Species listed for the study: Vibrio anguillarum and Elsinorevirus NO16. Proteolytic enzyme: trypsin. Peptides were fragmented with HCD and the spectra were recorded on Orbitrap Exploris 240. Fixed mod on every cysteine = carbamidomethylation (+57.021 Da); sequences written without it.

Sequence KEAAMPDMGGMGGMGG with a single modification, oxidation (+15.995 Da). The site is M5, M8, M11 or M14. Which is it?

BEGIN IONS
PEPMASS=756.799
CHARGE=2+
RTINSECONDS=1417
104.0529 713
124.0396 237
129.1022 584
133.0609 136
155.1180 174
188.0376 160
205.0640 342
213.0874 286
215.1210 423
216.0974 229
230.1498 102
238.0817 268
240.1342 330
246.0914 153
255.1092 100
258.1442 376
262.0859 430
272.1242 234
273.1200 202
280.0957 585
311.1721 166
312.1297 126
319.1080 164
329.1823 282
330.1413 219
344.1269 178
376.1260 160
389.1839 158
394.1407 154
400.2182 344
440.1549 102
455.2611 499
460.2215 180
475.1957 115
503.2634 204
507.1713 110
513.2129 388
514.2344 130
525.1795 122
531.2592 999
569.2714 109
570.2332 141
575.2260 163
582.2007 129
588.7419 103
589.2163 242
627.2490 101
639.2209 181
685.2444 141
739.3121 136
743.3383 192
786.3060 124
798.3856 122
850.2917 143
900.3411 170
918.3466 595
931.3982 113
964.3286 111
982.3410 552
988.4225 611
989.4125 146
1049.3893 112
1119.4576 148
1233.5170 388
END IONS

The modification sits at M14, so the peptide is KEAAMPDMGGMGGM(+15.99)GG. Ion(s) y3 at 280.0957, y5 at 394.1407 and b11 at 1119.4576: match for M14, no match for M11. It is M14, and not M8, that fits y3 at 280.0957, y8 at 639.2209 and b10 at 988.4225. y3 at 280.0957, b5 at 531.2592 and b10 at 988.4225 can be explained by M14 but not by M5.

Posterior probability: 0.99
Interpreted peaks: 133.06 y2 +GG, 280.10 y3 +M(+15.99), 394.14 y5 +GG, 525.18 y6 +M, 582.20 y7 +G, 639.22 y8 +G, 982.34 y11 +PDM, 258.14 b2 +KE, 329.18 b3 +A, 400.22 b4 +A, 531.26 b5 +M, 743.34 b7 +PD, 931.40 b9 +MG, 988.42 b10 +G, 1119.46 b11 +M, 588.74 b12²⁺ +G, 216.10 y3-CH4SO, 262.09 y3-H2O, 273.12 y4-CH4SO, 319.11 y4-H2O, 330.14 y5-CH4SO, 575.23 y8-CH4SO, 918.35 y11-CH4SO, 964.33 y11-H2O, 1049.39 y12-CH4SO, 240.13 b2-H2O, 311.17 b3-H2O, 514.23 b5-NH3, 230.15 a2, 503.26 a5, 205.06 internal GM(+15.99), 213.09 internal PD, 246.09 internal MGG, 272.12 internal EAA, 344.13 internal MPD, 104.05 immonium M